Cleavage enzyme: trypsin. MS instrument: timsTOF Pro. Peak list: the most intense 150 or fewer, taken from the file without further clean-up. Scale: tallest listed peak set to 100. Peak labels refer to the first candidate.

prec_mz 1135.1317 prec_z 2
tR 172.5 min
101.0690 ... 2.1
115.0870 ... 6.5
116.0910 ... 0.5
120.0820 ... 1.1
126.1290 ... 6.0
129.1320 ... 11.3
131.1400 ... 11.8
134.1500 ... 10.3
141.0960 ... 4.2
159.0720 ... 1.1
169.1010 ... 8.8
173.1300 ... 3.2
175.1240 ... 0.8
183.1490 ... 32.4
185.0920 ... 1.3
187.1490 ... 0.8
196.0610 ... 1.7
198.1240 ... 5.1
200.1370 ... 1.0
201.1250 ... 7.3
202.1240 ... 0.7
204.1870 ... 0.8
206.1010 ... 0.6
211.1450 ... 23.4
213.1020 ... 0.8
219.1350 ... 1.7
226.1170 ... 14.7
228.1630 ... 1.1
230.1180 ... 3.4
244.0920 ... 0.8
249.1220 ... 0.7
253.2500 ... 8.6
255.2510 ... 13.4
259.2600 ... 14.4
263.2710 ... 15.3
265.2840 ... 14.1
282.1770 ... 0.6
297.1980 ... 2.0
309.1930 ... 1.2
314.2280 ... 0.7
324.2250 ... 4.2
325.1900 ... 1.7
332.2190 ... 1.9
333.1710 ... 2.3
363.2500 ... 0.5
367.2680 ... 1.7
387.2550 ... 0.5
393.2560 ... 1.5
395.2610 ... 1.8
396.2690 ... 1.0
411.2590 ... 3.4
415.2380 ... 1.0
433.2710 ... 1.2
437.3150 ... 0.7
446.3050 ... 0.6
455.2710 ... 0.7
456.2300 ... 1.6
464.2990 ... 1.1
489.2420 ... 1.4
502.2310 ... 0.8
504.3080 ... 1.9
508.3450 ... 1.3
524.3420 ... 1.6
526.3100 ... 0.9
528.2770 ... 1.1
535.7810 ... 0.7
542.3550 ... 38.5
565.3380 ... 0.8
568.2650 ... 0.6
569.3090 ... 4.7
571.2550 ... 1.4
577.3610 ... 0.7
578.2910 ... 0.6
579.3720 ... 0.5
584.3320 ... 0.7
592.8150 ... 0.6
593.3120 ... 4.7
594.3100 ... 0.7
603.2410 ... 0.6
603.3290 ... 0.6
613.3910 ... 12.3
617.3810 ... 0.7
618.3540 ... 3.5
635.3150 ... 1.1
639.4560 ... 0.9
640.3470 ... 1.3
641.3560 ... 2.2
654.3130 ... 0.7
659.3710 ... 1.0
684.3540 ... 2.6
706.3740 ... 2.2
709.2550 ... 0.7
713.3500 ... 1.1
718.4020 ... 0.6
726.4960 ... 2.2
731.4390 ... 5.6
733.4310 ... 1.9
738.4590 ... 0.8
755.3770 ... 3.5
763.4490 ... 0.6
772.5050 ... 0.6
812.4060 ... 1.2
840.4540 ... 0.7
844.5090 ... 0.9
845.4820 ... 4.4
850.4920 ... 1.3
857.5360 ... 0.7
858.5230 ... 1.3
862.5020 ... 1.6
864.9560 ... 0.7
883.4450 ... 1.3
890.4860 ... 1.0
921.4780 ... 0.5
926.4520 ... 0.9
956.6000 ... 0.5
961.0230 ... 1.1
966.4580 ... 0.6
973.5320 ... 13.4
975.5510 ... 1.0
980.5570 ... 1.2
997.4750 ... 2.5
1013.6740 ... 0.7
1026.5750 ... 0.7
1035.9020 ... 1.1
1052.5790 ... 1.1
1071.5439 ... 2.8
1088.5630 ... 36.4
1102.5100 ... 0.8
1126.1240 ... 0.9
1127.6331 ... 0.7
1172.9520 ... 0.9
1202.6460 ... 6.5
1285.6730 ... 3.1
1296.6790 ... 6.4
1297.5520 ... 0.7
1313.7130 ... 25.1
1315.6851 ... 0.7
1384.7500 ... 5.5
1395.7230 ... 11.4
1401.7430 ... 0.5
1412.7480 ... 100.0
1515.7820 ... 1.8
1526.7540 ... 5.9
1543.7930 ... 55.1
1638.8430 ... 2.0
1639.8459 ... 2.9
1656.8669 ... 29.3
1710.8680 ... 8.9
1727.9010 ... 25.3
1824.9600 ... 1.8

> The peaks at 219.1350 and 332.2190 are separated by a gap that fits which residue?
The gap equals 113.0840 and corresponds to leucine or isoleucine (L/I), which has a residue mass of 113.0841.

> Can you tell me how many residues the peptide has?
Length: 19 residues.

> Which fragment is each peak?
mz,ion
126.13,reporter
129.13,reporter
131.14,reporter
134.15,reporter
183.15,int(PL-CO)
198.12,int(PQ-CO)
201.13,y2-H2O
211.15,int(PL)
219.14,y2
226.12,int(PQ)
244.09,int(QD)
325.19,int(PQV)
332.22,y3
411.26,int(PLIS)
415.24,int(VMLA)
433.27,b2
456.23,int(PQVM)
504.31,b3
524.34,y5-H2O
542.36,y5
569.31,int(PQVML)
613.39,y6
618.35,b4
640.35,int(PQVMLA)
731.44,b5
845.48,b6
956.60,y9
973.53,b7
1071.54,b8-NH3
1088.56,b8
1126.12,precursor-H2O 2+
1384.75,a11
1395.72,b11-NH3
1412.75,b11
1515.78,a12
1526.75,b12-NH3
1543.79,b12
1638.84,b13-H2O
1639.85,b13-NH3
1656.87,b13
1710.87,b14-NH3
1727.90,b14
1824.96,b15

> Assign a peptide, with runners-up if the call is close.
{"(+304.21)-GAANINQDPQVMLAPLISI": "99%"}

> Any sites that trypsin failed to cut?
Missed sites: 0.